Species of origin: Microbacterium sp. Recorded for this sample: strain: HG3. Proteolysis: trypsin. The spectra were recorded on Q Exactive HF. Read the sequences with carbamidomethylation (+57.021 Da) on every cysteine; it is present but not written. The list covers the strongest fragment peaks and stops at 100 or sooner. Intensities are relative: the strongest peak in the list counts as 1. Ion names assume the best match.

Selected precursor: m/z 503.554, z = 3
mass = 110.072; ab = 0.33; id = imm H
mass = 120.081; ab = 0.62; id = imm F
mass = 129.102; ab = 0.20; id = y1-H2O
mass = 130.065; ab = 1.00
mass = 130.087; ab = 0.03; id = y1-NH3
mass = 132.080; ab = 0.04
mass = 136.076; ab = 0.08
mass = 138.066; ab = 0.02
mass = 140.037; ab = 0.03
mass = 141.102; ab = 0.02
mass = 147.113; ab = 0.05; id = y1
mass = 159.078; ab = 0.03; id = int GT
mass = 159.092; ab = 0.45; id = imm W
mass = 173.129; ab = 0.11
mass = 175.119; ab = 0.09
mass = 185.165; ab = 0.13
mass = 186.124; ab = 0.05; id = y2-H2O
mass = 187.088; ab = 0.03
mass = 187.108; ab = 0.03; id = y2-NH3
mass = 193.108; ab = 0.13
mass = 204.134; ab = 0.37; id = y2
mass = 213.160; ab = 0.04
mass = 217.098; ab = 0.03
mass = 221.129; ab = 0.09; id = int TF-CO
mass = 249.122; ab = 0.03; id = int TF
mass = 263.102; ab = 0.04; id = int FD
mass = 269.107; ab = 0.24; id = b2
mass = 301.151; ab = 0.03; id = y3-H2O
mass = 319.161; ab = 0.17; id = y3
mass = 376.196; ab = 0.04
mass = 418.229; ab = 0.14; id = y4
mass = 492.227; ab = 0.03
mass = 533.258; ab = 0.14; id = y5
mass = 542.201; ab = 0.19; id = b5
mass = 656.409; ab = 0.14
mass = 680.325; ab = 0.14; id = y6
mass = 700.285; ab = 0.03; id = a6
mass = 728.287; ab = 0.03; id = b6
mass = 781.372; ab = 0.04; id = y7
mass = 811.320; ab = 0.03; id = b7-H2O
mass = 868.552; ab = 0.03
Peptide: HMGTDWTFDVDGK, probability 99%
Monoisotopic mass: 1507.6402 Da; Bond coverage: 9 of 12; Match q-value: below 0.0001; From protein: Chaperone protein DnaK (dnaK_2, A0A4Y4B644); Position in protein: 72-84; Precursor neutral mass: 1507.640 Da